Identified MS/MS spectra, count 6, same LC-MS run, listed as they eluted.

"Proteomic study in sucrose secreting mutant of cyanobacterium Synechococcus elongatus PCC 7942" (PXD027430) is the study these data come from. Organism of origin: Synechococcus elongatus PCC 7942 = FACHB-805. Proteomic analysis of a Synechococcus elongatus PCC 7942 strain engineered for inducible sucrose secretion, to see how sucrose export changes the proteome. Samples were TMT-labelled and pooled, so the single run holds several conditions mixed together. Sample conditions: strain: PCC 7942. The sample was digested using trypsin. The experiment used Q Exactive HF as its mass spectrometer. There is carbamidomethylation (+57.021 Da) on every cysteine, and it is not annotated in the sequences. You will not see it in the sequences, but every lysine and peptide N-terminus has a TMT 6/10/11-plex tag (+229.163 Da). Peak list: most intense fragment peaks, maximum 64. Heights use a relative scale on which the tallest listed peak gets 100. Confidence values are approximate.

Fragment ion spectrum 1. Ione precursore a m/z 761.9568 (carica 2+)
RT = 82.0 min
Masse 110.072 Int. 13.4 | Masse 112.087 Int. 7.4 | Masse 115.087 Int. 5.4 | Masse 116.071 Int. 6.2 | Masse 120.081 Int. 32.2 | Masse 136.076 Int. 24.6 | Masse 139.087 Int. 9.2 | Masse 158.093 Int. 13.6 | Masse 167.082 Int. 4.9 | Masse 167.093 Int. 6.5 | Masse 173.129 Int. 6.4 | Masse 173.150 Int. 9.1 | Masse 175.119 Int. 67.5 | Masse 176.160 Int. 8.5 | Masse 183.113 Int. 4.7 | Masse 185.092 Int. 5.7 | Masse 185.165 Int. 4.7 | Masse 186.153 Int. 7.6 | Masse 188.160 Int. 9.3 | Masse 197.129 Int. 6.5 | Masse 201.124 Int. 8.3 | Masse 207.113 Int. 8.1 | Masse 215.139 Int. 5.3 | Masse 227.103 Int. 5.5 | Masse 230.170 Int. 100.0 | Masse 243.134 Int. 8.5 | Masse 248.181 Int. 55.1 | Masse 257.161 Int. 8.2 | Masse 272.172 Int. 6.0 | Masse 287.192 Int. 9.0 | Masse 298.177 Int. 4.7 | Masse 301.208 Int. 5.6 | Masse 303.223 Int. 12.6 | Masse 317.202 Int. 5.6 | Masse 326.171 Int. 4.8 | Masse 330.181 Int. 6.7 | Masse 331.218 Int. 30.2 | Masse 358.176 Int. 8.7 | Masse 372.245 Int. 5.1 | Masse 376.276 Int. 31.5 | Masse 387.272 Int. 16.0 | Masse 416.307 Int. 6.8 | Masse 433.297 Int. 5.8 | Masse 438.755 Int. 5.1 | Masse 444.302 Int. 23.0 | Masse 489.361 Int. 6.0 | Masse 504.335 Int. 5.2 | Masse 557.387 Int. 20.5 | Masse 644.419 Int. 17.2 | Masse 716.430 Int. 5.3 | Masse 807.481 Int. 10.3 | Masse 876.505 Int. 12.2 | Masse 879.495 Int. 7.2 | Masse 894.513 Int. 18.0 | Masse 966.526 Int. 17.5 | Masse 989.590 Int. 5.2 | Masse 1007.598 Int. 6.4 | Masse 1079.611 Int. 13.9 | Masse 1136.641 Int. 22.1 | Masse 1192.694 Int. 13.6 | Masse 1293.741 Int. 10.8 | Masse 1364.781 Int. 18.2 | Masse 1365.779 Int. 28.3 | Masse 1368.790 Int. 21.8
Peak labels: 175.119: y1 +R, 387.272: y3 +LV, 716.430: y6 +SLE, 879.495: y7 +Y, 966.526: y8 +S, 1079.611: y9 +L, 1192.694: y10 +L, 331.218: b1 +T, 444.302: b2 +L, 557.387: b3 +L, 644.419: b4 +S, 807.481: b5 +Y, 894.513: b6 +S, 1007.598: b7 +L, 1136.641: b8 +E, 158.093: y1-NH3, 257.161: y2-NH3, 876.505: b6-H2O, 989.590: b7-H2O, 303.223: a1, 416.307: a2, 173.129: internal LS-CO, 183.113: internal LS-H2O, 201.124: internal LS, 215.139: internal LE-CO, 243.134: internal LE, 112.087: R-NH3 immonium, 136.076: Y immonium, 230.170: cleaved tag
Proposed peptide: TLLSYSLELVR
Posterior probability: 99%
Next best: none

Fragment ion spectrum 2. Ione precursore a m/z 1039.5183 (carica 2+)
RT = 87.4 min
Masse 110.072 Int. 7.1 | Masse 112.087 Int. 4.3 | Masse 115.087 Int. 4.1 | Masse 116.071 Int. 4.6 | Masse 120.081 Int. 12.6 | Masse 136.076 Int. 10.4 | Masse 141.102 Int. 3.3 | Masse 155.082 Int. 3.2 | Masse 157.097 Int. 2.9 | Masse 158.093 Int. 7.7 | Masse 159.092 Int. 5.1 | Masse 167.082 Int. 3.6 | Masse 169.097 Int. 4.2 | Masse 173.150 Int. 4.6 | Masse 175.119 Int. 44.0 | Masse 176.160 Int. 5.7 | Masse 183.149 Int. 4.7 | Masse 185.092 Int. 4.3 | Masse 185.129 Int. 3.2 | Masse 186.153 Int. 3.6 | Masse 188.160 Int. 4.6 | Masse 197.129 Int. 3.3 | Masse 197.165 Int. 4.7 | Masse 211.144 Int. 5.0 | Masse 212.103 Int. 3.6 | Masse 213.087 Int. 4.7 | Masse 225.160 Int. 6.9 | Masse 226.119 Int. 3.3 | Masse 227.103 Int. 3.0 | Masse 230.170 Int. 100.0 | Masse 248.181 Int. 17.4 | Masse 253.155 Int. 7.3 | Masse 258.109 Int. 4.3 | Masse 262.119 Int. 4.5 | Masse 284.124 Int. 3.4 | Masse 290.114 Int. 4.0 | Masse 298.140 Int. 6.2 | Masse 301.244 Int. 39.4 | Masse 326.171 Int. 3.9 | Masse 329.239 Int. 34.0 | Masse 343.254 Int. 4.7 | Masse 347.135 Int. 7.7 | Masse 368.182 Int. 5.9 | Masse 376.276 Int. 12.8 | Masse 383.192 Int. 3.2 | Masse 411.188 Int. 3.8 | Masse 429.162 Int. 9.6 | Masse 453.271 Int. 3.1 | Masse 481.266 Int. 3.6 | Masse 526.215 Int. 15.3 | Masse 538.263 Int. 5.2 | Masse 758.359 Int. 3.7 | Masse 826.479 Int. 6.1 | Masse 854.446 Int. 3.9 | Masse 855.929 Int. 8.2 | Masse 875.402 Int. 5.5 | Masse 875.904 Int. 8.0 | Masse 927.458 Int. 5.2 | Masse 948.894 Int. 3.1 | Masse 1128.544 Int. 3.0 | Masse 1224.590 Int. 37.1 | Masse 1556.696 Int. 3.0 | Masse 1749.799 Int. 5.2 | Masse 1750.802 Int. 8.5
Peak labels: 175.119: y1 +R, 538.263: y4 +TFD, 927.458: y7 +FLE, 1224.590: y10 +PAE, 1749.799: y15, 875.402: y15²⁺, 329.239: b1 +V, 854.446: b6, 158.093: y1-NH3, 301.244: a1, 284.124: internal DPA, 298.140: internal PAE, 411.188: internal PPSE, 429.162: internal PSED, 526.215: internal PPSED, 112.087: R-NH3 immonium, 120.081: F immonium, 230.170: cleaved tag, 875.904: y15²⁺ isotope, 1750.802: y15 isotope
Proposed peptide: VPPSEDPAEFLETFDR
Posterior probability: 90%
Next best: none

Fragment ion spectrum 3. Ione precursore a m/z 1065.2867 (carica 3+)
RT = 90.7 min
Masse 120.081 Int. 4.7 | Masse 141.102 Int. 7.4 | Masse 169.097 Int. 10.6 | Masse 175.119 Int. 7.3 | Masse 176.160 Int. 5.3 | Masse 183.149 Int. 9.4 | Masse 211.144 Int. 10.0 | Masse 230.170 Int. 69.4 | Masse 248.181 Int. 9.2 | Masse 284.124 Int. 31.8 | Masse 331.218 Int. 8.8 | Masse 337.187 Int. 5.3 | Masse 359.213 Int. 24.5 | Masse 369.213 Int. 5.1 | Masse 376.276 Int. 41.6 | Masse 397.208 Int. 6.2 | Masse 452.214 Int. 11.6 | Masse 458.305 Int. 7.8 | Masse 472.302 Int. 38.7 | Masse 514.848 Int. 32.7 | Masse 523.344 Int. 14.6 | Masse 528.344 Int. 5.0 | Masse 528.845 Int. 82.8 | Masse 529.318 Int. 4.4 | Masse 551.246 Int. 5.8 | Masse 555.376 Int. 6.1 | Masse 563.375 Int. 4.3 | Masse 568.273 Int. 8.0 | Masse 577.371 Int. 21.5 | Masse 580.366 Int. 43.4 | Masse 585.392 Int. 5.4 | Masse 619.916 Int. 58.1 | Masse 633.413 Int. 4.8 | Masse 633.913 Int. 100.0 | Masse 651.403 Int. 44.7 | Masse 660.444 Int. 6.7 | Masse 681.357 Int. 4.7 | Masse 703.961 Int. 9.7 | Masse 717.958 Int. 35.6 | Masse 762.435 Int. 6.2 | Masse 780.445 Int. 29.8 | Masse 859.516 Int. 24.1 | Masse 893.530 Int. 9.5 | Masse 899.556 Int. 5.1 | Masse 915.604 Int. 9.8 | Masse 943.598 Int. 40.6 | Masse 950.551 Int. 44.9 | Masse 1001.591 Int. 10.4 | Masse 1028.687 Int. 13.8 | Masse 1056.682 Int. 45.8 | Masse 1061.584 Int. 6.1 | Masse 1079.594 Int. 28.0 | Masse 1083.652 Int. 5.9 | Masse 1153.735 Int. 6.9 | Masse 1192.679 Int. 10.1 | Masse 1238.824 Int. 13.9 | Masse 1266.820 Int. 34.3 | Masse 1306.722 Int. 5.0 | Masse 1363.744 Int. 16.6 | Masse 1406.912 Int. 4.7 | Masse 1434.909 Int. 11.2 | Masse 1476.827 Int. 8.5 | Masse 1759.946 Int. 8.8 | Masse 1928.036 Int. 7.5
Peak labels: 376.276: y1 +K, 523.344: y2 +F, 580.366: y3 +G, 651.403: y4 +A, 780.445: y5 +E, 893.530: y6 +L, 950.551: y7 +G, 1079.594: y8 +E, 1192.679: y9 +L, 1306.722: y10 +N, 1363.744: y11 +G, 1476.827: y12 +L, 1759.946: y15 +PAD, 1928.036: y17 +PA, 359.213: b1 +E, 472.302: b2 +L, 529.318: b3 +G, 943.598: b5 +GK, 1056.682: b6 +I, 528.845: b6²⁺, 1153.735: b7 +P, 577.371: b7²⁺, 1266.820: b8 +I, 633.913: b8²⁺, 1434.909: b10 +PA, 717.958: b10²⁺, 859.516: b13²⁺ +PAD, 1001.591: b16²⁺ +LGN, 762.435: y5-H2O, 1061.584: y8-H2O, 331.218: a1, 915.604: a5, 1028.687: a6, 1238.824: a8, 1406.912: a10, 141.102: internal PA-CO, 169.097: internal PA, 183.149: internal IP-CO, 211.144: internal IP, 284.124: internal PAD, 337.187: internal PAPA, 397.208: internal PADL, 452.214: internal PAPAD, 568.273: internal PADLGN, 585.392: internal LGGK, 120.081: F immonium, 230.170: cleaved tag
Proposed peptide: ELGGKIPIPAPADLGNLEGLEAGFK
Posterior probability: 99%
Next best: none

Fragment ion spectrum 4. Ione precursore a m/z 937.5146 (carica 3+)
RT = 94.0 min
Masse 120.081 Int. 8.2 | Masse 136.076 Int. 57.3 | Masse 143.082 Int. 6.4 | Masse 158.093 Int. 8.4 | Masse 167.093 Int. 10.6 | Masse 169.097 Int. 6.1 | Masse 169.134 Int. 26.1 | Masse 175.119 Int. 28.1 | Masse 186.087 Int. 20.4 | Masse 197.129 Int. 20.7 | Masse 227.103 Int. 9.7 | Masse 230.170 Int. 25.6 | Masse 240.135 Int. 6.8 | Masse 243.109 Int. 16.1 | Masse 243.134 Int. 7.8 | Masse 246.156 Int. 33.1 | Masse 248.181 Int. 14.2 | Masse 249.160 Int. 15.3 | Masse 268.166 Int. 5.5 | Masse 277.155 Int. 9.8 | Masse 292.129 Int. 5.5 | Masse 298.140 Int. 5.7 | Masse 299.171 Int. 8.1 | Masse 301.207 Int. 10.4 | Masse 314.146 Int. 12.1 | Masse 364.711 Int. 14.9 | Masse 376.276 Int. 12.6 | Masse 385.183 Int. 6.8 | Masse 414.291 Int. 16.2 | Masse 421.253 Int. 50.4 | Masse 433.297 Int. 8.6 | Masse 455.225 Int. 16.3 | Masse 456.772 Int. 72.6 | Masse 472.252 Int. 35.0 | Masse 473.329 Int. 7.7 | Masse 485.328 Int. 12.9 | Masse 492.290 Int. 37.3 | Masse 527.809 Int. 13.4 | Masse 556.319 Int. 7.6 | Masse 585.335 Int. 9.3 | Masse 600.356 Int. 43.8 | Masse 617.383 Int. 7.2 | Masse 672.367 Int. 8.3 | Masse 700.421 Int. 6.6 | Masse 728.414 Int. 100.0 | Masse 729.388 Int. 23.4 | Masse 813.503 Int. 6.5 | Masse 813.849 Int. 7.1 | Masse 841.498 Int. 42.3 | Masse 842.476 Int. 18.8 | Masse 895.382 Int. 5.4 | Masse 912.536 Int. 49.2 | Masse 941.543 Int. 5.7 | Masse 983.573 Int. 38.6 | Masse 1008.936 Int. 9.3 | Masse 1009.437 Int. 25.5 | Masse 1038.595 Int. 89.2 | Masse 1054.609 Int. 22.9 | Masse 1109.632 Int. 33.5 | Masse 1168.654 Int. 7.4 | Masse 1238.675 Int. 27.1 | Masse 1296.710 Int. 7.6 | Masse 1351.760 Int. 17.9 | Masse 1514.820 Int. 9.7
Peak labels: 175.119: y1 +R, 246.156: y2 +A, 472.252: y4 +PE, 585.335: y5 +L, 672.367: y6 +S, 729.388: y7 +G, 842.476: y8 +L, 941.543: y9 +V, 1038.595: y10 +P, 1109.632: y11 +A, 1238.675: y12 +E, 1351.760: y13 +L, 1514.820: y14 +Y, 301.207: b1 +A, 414.291: b2 +I, 485.328: b3 +A, 600.356: b4 +D, 728.414: b5 +Q, 841.498: b6 +I, 912.536: b7 +A, 983.573: b8 +A, 1054.609: b9 +A, 1168.654: b11 +GG, 1296.710: b12 +Q, 158.093: y1-NH3, 455.225: y4-NH3, 700.421: a5, 813.503: a6, 143.082: internal AA, 169.097: internal AP, 169.134: internal PV-CO, 186.087: internal GQ, 197.129: internal PV, 227.103: internal PE, 243.109: internal GGQ, 243.134: internal LE, 249.160: internal YL-CO, 268.166: internal APV, 277.155: internal YL, 292.129: internal QY, 298.140: internal EAP, 314.146: internal AGGQ, 136.076: Y immonium, 230.170: cleaved tag
Proposed peptide: AIADQIAAAGGQYLEAPVLGSLPEAR
Posterior probability: 99%
Next best: none

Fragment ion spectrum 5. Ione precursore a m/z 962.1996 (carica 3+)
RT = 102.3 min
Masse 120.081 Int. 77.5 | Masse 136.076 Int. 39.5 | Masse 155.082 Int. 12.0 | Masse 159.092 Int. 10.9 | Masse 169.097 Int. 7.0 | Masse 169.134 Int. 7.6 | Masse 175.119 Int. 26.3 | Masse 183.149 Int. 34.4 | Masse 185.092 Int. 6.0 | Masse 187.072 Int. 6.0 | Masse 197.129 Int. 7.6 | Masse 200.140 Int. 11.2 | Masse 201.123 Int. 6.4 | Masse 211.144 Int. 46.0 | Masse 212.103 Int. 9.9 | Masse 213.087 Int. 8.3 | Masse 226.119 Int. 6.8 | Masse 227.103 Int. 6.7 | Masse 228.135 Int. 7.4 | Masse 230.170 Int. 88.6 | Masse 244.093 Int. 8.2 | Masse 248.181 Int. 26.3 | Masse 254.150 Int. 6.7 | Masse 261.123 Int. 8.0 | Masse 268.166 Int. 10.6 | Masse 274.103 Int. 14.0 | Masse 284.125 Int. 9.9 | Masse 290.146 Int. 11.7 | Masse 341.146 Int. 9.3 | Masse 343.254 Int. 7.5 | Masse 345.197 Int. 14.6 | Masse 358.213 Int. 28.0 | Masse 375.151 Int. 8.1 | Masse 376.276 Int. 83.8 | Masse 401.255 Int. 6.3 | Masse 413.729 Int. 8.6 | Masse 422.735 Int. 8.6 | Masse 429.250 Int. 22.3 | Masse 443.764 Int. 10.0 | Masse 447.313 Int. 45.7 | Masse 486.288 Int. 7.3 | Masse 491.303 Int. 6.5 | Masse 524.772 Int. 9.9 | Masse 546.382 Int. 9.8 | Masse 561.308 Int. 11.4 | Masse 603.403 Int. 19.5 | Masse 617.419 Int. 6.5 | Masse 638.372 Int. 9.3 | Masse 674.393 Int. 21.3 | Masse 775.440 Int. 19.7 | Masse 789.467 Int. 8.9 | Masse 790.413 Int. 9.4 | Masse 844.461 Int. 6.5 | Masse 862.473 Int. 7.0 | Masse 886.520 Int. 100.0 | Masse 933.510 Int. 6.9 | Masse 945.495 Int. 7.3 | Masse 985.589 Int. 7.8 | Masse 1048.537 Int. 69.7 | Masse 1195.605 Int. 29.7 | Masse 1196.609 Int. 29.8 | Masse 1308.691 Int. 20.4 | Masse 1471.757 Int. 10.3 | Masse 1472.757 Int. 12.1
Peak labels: 376.276: y1 +K, 447.313: y2 +A, 546.382: y3 +V, 603.403: y4 +G, 789.467: y6 +GE, 886.520: y7 +P, 443.764: y7²⁺, 985.589: y8 +V, 561.308: b3 +ETT, 674.393: b4 +L, 775.440: b5 +T, 862.473: b6 +S, 933.510: b7 +A, 1048.537: b8 +D, 1195.605: b9 +F, 1308.691: b10 +I, 1471.757: b11 +Y, 358.213: y5-NH3²⁺, 844.461: b6-H2O, 155.082: internal PG, 169.134: internal VP-CO, 183.149: internal PL-CO, 187.072: internal AD, 197.129: internal VP, 211.144: internal PL, 228.135: internal GVA, 244.093: internal GEG, 254.150: internal VPG, 261.123: internal YP, 268.166: internal AVP, 274.103: internal SAD, 284.125: internal PGE, 341.146: internal PGEG, 375.151: internal TSAD, 429.250: internal PLFA, 120.081: F immonium, 136.076: Y immonium, 230.170: cleaved tag, 1196.609: b9 isotope, 1472.757: b11 isotope
Proposed peptide: ETTLTSADFIYPLFAVPGEGVAK
Posterior probability: 99%
Next best: none

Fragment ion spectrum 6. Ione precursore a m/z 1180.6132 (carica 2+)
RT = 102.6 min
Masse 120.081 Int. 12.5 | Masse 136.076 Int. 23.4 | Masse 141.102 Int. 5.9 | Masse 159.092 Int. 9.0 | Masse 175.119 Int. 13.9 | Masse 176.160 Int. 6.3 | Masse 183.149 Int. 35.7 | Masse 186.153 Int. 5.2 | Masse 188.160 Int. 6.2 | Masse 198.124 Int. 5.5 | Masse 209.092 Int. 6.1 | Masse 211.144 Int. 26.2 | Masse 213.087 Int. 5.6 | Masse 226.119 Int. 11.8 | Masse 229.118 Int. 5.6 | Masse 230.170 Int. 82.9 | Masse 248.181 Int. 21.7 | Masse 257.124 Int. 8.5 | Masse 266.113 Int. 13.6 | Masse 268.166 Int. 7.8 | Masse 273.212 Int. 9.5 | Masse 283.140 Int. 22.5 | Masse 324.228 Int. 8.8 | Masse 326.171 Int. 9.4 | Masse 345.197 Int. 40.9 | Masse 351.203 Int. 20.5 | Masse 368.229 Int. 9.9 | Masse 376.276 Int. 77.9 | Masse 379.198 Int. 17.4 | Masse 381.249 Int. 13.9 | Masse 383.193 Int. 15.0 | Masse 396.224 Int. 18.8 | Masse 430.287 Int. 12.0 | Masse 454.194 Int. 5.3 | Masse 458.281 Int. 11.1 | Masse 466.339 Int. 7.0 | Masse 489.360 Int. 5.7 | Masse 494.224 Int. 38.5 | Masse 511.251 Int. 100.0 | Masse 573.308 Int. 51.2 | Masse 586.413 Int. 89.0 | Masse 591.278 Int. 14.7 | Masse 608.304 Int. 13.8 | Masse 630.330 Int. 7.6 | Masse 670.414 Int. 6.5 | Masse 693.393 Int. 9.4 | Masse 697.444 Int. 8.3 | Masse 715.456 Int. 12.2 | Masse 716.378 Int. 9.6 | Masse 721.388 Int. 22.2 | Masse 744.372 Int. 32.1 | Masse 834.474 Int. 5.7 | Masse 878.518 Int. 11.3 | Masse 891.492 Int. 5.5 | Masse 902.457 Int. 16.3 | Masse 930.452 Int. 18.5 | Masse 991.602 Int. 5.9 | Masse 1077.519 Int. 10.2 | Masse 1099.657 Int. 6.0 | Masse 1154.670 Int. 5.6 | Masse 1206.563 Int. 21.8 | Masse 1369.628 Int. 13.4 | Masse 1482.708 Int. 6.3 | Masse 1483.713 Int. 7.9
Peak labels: 376.276: y1 +K, 489.360: y2 +I, 586.413: y3 +P, 715.456: y4 +E, 878.518: y5 +Y, 991.602: y6 +L, 1154.670: y7 +Y, 345.197: b1 +D, 458.281: b2 +L, 573.308: b3 +D, 630.330: b4 +G, 744.372: b5 +N, 930.452: b6 +W, 1077.519: b7 +F, 1206.563: b8 +E, 1369.628: b9 +Y, 1482.708: b10 +L, 697.444: y4-H2O, 430.287: a2, 716.378: a5, 902.457: a6, 183.149: internal PI-CO, 211.144: internal PI, 229.118: internal LD, 120.081: F immonium, 136.076: Y immonium, 159.092: W immonium, 230.170: cleaved tag, 1483.713: b10 isotope
Proposed peptide: DLDGNWFEYLYEPIK
Posterior probability: 99%
Next best: none